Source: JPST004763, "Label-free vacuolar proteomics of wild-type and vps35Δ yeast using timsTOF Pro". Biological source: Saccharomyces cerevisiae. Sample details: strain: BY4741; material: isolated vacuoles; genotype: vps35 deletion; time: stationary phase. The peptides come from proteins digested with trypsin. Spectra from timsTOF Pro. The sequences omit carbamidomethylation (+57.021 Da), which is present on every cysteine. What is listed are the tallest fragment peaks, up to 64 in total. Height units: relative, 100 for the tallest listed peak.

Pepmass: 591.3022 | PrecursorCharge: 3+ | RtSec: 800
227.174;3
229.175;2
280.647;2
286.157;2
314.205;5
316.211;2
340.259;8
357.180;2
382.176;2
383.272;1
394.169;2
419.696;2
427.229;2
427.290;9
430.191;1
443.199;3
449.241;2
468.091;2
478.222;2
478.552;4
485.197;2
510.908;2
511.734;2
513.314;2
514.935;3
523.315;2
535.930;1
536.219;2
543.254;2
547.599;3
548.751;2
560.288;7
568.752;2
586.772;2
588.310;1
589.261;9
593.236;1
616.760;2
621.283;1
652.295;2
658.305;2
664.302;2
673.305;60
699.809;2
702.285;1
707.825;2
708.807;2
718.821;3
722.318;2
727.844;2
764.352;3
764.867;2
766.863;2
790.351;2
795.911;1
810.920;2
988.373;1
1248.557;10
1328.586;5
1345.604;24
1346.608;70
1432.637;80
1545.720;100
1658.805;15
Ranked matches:
* LLLSPASSNVDDDRNR | very strong
Mods: none | Elemental formula: C72H122N24O28 | Precursor mass error: -0.7 ppm | Share of listed intensity explained: 69% | Bonds covered: 7 of 15 | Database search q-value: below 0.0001 | Stretches of unproven order: S7-D12, D13-R16
Fragment matches:
227.174	b2
280.647	y4++
314.205	LLS internal
340.259	b3
427.290	b4
560.288	y4
589.261	y10++
664.302	y12-H2O++
673.305	y12++
764.352	y14-H2O++
1248.557	y11
1328.586	y12-NH3
1345.604	y12
1432.637	y13
1545.720	y14
1658.805	y15